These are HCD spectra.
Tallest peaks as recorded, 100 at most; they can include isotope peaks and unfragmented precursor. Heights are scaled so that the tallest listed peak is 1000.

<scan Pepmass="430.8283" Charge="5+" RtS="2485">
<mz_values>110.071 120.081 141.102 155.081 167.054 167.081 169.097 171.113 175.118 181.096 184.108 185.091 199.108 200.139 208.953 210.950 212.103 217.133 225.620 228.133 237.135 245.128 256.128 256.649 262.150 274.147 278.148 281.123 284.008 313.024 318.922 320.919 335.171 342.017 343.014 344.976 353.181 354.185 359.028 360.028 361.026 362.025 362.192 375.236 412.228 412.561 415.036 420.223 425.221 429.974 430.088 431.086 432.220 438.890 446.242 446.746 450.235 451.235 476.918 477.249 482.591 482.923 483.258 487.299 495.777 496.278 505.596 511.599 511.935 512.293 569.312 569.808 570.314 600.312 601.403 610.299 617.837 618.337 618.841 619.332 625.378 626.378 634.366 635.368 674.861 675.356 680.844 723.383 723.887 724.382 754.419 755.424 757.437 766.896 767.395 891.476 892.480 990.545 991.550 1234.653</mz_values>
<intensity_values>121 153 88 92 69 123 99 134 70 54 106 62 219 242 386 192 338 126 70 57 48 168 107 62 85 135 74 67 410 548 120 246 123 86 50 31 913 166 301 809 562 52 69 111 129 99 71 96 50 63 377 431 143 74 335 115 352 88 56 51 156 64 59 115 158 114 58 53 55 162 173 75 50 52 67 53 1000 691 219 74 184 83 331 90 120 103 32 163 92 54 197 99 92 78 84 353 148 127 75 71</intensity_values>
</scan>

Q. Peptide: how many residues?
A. Peptide length = 20 residues.

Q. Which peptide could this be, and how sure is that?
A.
1. PTPGPPASPNPFVHELHLSR, 0.99

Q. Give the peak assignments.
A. 617.837 -> y10^2, 353.181 -> b4, 618.337 -> y10^2 M+1, 891.476 -> y7, 450.235 -> b5, 212.103 -> int. PN, 446.242 -> y7^2, 199.108 -> b2, 618.841 -> y10^2 M+2, 754.419 -> y6, 625.378 -> y5, 569.312 -> y9^2, 245.128 -> y2-NH3, 354.185 -> b4 M+1, 723.383 -> y12^2, 512.293 -> y4, 495.777 -> y8^2, 482.591 -> y12^3, 120.081 -> imm. F, 892.480 -> y7 M+1, 171.113 -> a2, 412.228 -> y10^3, 990.545 -> y8, 335.171 -> b4-H2O, 167.081 -> int. SP-H2O, 110.071 -> imm. H, 674.861 -> y11^2, 446.746 -> y7^2 M+1, 496.278 -> y8^2 M+1, 375.236 -> y3, 256.128 -> int. TPG, 184.108 -> int. PN-CO, 169.097 -> int. PA, 412.561 -> y10^3 M+1, 755.424 -> y6 M+1, 420.223 -> int. PGPPA, 155.081 -> int. PG, 723.887 -> y12^2 M+1, 141.102 -> int. PA-CO, 451.235 -> b5 M+1, 262.150 -> y2, 767.395 -> y13^2 M+1, 626.378 -> y5 M+1, 766.896 -> y13^2, 991.550 -> y8 M+1, 569.808 -> y9^2 M+1, 278.148 -> b3-H2O, 1234.653 -> y10, 175.118 -> y1, 482.923 -> y12^3 M+1, 256.649 -> y4^2, 185.091 -> int. SP, 483.258 -> y12^3 M+2, 511.935 -> y13^3 M+1, 181.096 -> b2-H2O, 724.382 -> y12^2 M+2, 511.599 -> y13^3, 610.299 -> int. PFVHE, 600.312 -> b7-H2O, 570.314 -> y9^2 M+2, 237.135 -> int. VH

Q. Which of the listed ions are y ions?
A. y1, y2, y3, y4, y5, y6, y7, y8, y9, y10, y11, y12 and y13.

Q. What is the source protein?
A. Lysophospholipid acyltransferase LPCAT4 (LPCAT4, Q643R3), residues 14 to 33.